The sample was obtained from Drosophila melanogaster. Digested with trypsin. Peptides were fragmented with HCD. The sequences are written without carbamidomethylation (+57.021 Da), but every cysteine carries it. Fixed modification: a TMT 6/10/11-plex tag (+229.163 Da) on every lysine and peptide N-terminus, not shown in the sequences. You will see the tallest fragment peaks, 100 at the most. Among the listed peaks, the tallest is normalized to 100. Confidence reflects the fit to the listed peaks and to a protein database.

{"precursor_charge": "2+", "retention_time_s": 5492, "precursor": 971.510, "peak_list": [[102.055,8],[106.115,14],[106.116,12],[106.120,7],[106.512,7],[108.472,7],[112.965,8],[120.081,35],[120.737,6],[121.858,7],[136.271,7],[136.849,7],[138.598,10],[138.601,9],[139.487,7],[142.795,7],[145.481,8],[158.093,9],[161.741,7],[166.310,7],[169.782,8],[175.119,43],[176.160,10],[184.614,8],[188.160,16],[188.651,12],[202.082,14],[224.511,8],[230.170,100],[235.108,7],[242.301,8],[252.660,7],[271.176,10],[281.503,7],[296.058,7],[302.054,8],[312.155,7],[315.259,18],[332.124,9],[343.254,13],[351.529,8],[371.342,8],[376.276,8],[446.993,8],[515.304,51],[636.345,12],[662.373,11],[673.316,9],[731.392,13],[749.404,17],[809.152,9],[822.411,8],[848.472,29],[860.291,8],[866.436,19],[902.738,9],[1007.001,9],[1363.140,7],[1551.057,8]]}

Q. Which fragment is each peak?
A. 175.119: y1 +R; 636.345: y5; 866.436: y7 +TE; 343.254: b1 +L; 515.304: b3 +GD; 662.373: b4 +F; 749.404: b5 +S; 848.472: b6 +V; 158.093: y1-NH3; 271.176: y2-NH3; 731.392: b5-H2O; 315.259: a1; 102.055: immonium E; 120.081: immonium F; 230.170: tag ion

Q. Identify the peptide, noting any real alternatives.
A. LGDFSVIDTEFSNIR
Estimated confidence: secure, 99%
Competing matches: -